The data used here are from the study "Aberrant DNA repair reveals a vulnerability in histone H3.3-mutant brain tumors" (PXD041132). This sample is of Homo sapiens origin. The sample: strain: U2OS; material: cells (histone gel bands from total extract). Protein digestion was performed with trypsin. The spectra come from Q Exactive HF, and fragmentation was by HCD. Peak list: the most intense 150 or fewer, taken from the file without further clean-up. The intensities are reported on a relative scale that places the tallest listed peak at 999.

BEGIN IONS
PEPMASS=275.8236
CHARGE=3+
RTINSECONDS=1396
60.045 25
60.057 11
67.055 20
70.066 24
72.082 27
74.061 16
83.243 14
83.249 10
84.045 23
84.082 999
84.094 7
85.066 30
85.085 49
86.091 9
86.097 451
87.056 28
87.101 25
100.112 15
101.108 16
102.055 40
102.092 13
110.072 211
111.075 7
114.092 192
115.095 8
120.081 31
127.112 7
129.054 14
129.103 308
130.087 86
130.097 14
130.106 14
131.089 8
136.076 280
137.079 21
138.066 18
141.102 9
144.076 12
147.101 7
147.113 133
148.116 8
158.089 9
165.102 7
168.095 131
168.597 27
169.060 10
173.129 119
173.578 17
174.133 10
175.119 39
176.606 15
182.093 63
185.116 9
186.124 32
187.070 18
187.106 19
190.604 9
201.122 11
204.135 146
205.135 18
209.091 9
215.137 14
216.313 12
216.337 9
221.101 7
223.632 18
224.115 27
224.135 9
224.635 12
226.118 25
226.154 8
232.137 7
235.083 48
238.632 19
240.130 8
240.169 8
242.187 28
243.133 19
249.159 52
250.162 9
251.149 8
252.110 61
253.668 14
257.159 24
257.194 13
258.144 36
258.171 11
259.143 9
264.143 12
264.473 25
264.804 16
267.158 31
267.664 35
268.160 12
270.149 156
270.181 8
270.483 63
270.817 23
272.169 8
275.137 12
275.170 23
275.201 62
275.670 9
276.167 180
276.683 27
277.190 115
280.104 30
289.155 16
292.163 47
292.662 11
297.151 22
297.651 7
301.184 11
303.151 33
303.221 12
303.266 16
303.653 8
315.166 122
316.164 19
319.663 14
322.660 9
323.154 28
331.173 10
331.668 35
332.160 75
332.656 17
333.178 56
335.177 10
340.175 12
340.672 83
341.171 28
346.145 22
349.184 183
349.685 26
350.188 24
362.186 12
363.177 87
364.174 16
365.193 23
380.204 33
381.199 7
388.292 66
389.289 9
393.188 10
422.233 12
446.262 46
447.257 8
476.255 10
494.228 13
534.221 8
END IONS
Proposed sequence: KNHLEGK, probability 0.99
Modified residues: none
Molecular formula: C35H60N12O11
Theoretical neutral mass: 824.4505 Da
Precursor error: -1.8 ppm
Intensity explained: 59%
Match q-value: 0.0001
Residues whose order the peaks leave open: none
Peak labels: y1 2+ at 74.06; immonium E-H2O at 84.05; immonium K-NH3 at 84.08; immonium K-NH3 13C at 85.09; immonium L/I at 86.10; immonium N at 87.06; immonium L/I 13C at 87.10; a1 at 101.11; immonium E at 102.06; immonium H at 110.07; immonium H 13C at 111.08; y1-H2O at 129.10; y1-NH3 at 130.09; y1-H2O 13C at 130.11; y1-NH3 13C at 131.09; y1 at 147.11; y1 13C at 148.12; y3-H2O 2+ at 158.09; b3-NH3 2+ at 182.09; y2-H2O at 186.12; y2-NH3 at 187.11; b3 2+ at 190.60; y2 at 204.14; y4 2+ at 223.63; y4 2+ 13C at 224.14; b2-NH3 at 226.12; b4-NH3 2+ at 238.63; p-NH3 3+ at 270.15; p-NH3 3+ 13C at 270.48; p-NH3 3+ 13C2 at 270.82; y5 2+ at 292.16; y5 2+ 13C at 292.66; b5-NH3 2+ at 303.15; b5-NH3 2+ 13C at 303.65; y3-H2O at 315.17; b6-H2O 2+ at 331.17; b6-NH3 2+ at 331.67; y3 at 333.18; b6 2+ at 340.18; y6-NH3 2+ at 340.67; y6-NH3 2+ 13C at 341.17; y6 2+ at 349.18; y6 2+ 13C at 349.69; y6 2+ 13C2 at 350.19; b3-NH3 at 363.18; int. NHL at 365.19; b3 at 380.20; y4 at 446.26; b4-NH3 at 476.26